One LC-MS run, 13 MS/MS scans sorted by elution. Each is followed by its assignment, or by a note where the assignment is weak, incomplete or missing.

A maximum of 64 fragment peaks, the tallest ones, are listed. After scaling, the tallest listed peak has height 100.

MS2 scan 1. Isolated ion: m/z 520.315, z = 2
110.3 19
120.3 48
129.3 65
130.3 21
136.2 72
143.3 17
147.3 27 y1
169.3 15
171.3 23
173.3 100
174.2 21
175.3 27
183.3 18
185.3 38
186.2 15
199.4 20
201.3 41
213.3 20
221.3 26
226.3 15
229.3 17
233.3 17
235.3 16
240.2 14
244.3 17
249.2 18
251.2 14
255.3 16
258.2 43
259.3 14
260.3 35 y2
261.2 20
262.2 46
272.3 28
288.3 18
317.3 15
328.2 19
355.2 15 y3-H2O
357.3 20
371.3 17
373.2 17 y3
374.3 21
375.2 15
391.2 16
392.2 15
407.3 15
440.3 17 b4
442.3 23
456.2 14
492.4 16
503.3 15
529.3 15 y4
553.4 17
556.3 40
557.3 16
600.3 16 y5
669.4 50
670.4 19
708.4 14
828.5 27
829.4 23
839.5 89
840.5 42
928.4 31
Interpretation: QVPDARLLK (possible, 50%)
Neutral mass: 1038.615 Da

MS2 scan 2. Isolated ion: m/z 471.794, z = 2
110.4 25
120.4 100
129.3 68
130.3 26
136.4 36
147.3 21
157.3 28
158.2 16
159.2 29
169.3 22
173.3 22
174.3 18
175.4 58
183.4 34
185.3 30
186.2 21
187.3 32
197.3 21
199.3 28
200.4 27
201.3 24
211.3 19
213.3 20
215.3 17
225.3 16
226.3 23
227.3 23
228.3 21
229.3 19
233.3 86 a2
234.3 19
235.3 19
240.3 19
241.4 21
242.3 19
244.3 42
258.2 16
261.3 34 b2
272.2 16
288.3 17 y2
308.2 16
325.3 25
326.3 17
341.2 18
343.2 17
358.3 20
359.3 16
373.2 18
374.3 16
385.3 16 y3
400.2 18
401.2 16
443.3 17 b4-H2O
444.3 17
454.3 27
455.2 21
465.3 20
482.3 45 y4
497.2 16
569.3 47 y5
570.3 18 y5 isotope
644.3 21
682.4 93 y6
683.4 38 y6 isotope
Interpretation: FILSPPLR (probable, 90%)
Chemical formula: C46H75N11O10; Neutral mass: 941.573 Da; Stretches of unproven order: F1-I2, L7-R8

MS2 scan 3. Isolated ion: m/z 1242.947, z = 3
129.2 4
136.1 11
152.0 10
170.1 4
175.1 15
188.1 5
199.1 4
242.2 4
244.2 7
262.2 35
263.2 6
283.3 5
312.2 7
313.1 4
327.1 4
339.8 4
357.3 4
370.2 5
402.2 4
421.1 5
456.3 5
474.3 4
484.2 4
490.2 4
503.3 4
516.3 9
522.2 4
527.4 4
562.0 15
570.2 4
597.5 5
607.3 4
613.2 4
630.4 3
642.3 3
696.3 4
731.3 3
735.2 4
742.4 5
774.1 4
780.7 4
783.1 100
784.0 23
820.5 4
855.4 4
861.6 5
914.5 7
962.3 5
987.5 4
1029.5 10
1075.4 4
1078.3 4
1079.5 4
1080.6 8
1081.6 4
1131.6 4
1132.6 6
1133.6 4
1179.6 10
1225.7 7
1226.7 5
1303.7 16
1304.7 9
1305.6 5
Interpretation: no peptide assigned
Neutral mass: 3725.819 Da

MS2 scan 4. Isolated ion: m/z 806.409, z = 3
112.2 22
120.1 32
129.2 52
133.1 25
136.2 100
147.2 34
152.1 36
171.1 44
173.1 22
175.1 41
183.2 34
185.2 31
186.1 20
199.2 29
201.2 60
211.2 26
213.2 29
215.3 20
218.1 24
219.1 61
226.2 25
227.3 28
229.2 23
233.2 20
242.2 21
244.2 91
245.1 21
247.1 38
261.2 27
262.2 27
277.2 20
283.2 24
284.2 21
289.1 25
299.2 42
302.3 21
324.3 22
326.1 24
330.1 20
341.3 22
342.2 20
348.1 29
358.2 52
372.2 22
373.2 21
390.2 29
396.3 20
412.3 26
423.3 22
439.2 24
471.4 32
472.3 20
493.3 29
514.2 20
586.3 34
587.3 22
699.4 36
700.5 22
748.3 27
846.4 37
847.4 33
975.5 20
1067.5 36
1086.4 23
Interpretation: unassigned
Neutral mass: 2416.205 Da

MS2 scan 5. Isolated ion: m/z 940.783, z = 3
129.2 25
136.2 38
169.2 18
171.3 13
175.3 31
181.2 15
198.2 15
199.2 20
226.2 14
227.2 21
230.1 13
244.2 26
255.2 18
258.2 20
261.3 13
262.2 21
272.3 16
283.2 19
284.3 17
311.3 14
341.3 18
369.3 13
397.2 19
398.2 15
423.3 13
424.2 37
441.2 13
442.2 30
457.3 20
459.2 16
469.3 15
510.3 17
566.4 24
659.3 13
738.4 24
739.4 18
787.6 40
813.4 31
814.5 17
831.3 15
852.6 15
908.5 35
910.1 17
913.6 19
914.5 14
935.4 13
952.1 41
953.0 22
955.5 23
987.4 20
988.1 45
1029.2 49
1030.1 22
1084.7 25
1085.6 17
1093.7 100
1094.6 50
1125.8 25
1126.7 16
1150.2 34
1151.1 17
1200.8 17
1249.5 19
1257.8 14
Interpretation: unknown
Neutral mass: 2819.327 Da

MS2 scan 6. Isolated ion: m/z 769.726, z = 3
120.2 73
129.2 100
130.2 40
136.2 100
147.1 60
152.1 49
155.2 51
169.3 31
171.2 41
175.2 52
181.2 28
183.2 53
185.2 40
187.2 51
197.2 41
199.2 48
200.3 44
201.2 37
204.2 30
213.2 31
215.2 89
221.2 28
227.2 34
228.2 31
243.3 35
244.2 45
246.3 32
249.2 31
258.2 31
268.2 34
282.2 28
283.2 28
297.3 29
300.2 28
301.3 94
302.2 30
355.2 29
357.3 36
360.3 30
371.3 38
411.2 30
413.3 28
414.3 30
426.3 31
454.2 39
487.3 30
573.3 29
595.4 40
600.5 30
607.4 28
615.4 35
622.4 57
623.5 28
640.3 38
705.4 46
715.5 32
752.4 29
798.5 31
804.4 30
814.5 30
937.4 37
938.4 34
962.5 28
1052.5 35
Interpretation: not identified
Neutral mass: 2306.156 Da

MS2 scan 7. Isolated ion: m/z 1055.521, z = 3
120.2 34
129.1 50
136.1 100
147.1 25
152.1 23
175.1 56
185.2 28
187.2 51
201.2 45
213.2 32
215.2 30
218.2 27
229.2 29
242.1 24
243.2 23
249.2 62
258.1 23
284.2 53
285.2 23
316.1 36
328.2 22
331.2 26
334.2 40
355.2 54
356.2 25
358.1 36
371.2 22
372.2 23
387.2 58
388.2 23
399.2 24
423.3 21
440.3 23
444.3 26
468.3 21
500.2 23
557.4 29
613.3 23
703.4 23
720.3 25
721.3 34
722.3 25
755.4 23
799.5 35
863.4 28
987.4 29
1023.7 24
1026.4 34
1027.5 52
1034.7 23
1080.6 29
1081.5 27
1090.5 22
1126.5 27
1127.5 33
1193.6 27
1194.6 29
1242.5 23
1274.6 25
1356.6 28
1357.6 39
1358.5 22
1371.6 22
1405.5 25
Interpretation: not identified
Neutral mass: 3163.541 Da

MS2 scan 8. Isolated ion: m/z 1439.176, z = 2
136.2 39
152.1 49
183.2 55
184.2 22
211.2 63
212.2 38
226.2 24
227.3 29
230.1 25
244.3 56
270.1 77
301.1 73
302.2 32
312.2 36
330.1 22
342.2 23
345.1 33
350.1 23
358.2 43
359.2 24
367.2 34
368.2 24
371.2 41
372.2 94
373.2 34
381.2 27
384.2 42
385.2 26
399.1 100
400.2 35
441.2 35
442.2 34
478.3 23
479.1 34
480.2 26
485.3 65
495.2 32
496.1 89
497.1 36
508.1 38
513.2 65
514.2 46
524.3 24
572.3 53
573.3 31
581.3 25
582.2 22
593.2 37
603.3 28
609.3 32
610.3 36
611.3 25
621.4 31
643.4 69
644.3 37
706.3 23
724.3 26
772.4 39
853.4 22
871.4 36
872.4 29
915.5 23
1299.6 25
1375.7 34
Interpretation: not identified
Neutral mass: 2876.337 Da

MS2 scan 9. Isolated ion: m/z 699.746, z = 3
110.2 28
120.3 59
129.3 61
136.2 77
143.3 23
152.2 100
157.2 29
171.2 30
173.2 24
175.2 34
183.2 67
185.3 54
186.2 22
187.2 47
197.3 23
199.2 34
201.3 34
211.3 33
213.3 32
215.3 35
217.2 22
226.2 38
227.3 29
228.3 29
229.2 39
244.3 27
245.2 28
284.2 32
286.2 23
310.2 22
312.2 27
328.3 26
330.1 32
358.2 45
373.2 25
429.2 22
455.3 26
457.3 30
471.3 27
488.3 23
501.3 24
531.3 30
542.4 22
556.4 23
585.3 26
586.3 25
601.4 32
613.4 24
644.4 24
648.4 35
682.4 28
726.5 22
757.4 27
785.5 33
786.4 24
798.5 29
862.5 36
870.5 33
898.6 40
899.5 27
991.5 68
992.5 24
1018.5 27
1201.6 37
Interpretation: unassigned
Neutral mass: 2096.216 Da

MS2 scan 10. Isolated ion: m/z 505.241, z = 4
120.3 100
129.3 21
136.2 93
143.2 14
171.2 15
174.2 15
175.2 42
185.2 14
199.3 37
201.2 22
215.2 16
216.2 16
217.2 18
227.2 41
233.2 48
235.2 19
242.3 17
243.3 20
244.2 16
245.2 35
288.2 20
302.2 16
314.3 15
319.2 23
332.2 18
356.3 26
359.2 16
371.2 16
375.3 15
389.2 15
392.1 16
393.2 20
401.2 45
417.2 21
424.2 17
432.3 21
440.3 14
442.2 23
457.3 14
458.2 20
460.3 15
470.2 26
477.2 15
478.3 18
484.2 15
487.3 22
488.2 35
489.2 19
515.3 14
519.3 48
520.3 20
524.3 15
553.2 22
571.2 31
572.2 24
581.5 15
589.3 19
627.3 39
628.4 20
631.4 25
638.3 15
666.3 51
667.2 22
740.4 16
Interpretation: no confident match
Neutral mass: 2016.935 Da

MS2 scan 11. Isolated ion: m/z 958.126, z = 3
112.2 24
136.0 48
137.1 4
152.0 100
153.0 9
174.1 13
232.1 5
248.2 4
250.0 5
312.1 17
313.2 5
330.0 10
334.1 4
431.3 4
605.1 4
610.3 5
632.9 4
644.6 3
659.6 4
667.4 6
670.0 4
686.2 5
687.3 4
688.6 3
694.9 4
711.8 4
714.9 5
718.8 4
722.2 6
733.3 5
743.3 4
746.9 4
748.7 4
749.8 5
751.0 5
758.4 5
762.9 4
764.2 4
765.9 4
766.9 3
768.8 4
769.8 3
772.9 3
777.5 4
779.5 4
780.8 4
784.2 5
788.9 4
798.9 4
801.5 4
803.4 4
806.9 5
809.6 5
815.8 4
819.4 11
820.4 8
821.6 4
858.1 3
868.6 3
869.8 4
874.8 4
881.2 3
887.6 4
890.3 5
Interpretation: no reliable match
Neutral mass: 2871.356 Da

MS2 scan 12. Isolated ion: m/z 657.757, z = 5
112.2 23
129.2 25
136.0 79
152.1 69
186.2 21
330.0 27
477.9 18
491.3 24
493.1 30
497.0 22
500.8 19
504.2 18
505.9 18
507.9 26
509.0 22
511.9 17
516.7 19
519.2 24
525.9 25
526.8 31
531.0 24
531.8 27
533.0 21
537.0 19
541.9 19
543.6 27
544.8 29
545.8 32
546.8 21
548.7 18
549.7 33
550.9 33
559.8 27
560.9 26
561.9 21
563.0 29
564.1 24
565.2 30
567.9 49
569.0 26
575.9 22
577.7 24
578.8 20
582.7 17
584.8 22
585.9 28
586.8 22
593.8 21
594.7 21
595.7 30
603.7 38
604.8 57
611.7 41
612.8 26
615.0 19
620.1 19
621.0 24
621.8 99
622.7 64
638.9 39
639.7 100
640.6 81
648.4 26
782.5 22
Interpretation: not identified
Neutral mass: 3283.749 Da

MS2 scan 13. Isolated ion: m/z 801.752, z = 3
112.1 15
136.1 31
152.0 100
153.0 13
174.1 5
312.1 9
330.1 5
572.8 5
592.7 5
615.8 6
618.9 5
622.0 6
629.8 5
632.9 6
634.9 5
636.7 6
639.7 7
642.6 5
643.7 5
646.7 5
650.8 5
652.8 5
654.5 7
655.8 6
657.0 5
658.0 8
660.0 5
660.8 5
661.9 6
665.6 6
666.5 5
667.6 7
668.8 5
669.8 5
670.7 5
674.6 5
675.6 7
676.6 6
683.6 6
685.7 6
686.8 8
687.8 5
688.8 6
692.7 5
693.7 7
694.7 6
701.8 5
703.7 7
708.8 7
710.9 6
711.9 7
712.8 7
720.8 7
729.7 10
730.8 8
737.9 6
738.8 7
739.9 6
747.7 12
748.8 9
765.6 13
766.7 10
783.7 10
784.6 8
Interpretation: unassigned
Neutral mass: 2402.234 Da

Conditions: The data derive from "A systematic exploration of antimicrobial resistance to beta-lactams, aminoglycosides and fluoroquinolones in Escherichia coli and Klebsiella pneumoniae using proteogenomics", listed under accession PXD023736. This sample is of Escherichia coli origin. Overnight Mueller-Hinton II broth cultures pelleted; lysis in deoxycholate buffer with heat and sonication, reduction, alkylation, acetone precipitation, trypsin digestion; nano-LC C18 90-min gradient, Orbitrap Fusion Lumos DDA, HCD with ion trap MS/MS. Experimental condition: material: cell pellet; medium: Mueller-Hinton II broth; time: overnight culture. Digestion of the proteins employed trypsin. Measured on Orbitrap Fusion Lumos (HCD). Expect fragment mass errors of up to 0.5 m/z.